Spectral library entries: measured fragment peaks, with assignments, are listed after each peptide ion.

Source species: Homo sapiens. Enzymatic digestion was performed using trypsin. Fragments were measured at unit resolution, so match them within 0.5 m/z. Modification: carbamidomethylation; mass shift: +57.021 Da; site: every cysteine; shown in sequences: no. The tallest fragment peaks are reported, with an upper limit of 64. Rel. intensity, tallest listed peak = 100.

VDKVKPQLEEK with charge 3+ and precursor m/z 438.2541
118.02 7
120.08 10
129.11 100 y1-H2O
130.08 16
131.08 7
136.10 12
147.06 18 y1
159.10 26
169.06 11
175.13 20
183.06 8
187.10 18 a2
195.07 6
209.15 8
215.07 9 b2
217.08 11
226.11 16
227.05 8
228.11 7
229.13 10
240.14 9
244.10 10
258.12 12 y2-H2O
267.09 7
276.13 10 y2
303.17 10
329.24 6
343.21 9 b3
356.11 7
361.23 10
371.22 6
372.13 8 y6(2+)
386.20 6
395.17 7
403.68 10
404.17 6
405.22 12 y3
405.80 10
428.73 7
429.21 8
429.79 7
436.15 8 y7(2+)
450.16 8
468.17 7
503.24 7
541.19 10
549.26 10
549.76 13 y9(2+)
550.26 9
597.23 6
599.29 7
607.25 19 y10(2+)
607.79 8
630.25 9
631.21 12
660.32 7
678.30 35
688.40 7
689.36 14
690.33 9
743.39 33 y6
744.39 15 y6 M+1
759.34 10
871.44 10 y7
ID confidence: confident